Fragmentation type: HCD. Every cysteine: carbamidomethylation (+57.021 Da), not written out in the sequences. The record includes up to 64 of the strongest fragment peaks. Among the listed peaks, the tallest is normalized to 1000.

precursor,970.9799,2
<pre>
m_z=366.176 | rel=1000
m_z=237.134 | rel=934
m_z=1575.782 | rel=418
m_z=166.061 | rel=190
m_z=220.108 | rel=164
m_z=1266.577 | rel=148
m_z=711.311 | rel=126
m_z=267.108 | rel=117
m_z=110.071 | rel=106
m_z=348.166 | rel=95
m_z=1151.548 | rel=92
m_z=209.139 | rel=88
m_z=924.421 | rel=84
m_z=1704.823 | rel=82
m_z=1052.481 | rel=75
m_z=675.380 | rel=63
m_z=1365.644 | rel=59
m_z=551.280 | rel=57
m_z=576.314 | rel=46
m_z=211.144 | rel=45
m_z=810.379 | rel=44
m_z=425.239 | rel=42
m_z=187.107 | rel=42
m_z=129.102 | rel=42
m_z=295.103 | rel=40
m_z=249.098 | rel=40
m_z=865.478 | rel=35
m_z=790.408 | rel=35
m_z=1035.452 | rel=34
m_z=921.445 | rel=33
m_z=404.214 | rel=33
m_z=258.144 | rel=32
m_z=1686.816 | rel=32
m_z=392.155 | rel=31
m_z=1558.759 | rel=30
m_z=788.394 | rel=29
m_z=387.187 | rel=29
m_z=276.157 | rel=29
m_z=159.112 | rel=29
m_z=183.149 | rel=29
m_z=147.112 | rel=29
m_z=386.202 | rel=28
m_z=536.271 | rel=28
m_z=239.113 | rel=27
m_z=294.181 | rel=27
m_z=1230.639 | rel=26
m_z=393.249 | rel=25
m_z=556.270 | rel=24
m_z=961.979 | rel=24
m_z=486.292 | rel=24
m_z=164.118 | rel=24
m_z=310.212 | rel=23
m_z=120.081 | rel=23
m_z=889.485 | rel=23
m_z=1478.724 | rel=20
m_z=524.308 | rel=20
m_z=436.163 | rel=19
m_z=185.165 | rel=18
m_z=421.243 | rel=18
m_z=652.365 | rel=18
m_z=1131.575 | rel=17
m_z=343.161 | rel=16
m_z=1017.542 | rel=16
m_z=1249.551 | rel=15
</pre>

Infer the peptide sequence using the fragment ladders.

The precursor's neutral mass is 1939.945 Da, given m/z 970.9799 and charge 2+.

Stepping through the y ions from the C-terminus, beginning from water plus a proton (19.018):
y1 147.112: +128.094 = K
y2 276.157: +129.045 = E
y3 404.214: +128.057 = Q
y4 551.280: +147.066 = F
y5 711.311: +160.031 = C(+57.02)
y6 810.379: +99.068 = V
y7 924.421: +114.042 = N
y8 1052.481: +128.060 = Q
y9 1151.548: +99.067 = V
y10 1266.577: +115.029 = D
y11 1365.644: +99.067 = V
y12 1478.724: +113.080 = L/I
y13 1575.782: +97.058 = P
y14 1704.823: +129.041 = E
Last y ion to MH+: 236.13 = a gap that could be H + V

b ions: N-terminus first, starting mass one proton (1.007):
b2 237.134: +236.127 = a gap that could be H + V
b3 366.176: +129.042 = E
b5 576.314: +210.138 = a gap that could be L/I + P
b6 675.380: +99.066 = V
b7 790.408: +115.028 = D
b9 1017.542: +227.134 = a gap that could be A + R, or L/I + N, or Q + V
b10 1131.575: +114.033 = N
b11 1230.639: +99.064 = V

Together the steps give <236.127>EPLVDVQNVCFQEK, with each open stretch written as its mass. Read L as L or I.

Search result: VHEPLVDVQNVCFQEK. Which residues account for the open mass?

VH accounts for the 236.127 gap (calc. 236.127).
Calculated mass 1939.946 Da; observed 1939.945 Da.

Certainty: confident
Matched peaks:
- 110.071: imm. H
- 120.081: imm. F
- 129.102: y1-H2O+
- 147.112: y1+
- 183.149: PL-CO internal
- 209.139: a2+
- 211.144: PL internal
- 237.134: b2+
- 239.113: HE-CO internal
- 249.098: HE-H2O internal
- 258.144: y2-H2O+
- 267.108: HE internal
- 276.157: y2+
- 310.212: PLV internal
- 343.161: DVQ internal
- 348.166: b3-H2O+
- 366.176: b3+
- 386.202: y3-H2O+
- 387.187: y3-NH3+
- 404.214: y3+
- 425.239: PLVD internal
- 436.163: CFQ internal
- 524.308: PLVDV internal
- 551.280: y4+
- 576.314: b5+
- 652.365: PLVDVQ internal
- 675.380: b6+
- 711.311: y5+
- 788.394: y13++
- 790.408: b7+
- 810.379: y6+
- 921.445: y15++
- 924.421: y7+
- 961.979: precursor-H2O++
- 1017.542: b9+
- 1035.452: y8-NH3+
- 1052.481: y8+
- 1131.575: b10+
- 1151.548: y9+
- 1230.639: b11+
- 1249.551: y10-NH3+
- 1266.577: y10+
- 1365.644: y11+
- 1478.724: y12+
- 1558.759: y13-NH3+
- 1575.782: y13+
- 1686.816: y14-H2O+
- 1704.823: y14+